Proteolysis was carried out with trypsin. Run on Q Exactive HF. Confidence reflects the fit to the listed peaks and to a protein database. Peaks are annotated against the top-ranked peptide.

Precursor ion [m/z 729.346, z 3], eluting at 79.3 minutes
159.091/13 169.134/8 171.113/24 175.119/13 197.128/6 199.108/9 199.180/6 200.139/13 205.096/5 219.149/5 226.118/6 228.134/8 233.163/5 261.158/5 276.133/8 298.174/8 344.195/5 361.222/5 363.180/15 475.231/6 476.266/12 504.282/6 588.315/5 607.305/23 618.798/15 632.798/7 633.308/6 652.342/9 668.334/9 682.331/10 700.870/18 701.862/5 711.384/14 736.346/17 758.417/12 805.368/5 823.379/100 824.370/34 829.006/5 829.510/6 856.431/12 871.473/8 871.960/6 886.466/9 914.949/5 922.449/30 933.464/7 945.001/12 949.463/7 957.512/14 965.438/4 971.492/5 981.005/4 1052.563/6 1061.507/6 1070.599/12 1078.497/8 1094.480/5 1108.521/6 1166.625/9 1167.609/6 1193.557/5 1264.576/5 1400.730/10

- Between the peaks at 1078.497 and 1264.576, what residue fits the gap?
  The spacing comes out at 186.079. That corresponds to tryptophan (W), residue mass 186.079.

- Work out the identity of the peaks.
  - 159.091: immonium W
- 171.113: b(2)
- 175.119: y(1)
- 363.180: y(3)
- 475.231: b(8)^2
- 476.266: y(4)
- 607.305: y(5)
- 632.798: b(10)^2
- 682.331: b(11)^2
- 736.346: y(6)
- 805.368: y(7)-H2O
- 823.379: y(7)
- 922.449: y(8)
- 949.463: b(8)
- 1078.497: b(9)
- 1108.521: y(9)
- 1264.576: b(10)

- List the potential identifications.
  {"GLEDKKYDEWVSEMIGMR": "high"}

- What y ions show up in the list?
  y1, y3, y4, y5, y6, y7, y8 and y9.

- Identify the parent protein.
  Chitin-binding type-2 domain-containing protein (100123586, A0A7M7G9E5), residues 214 to 231.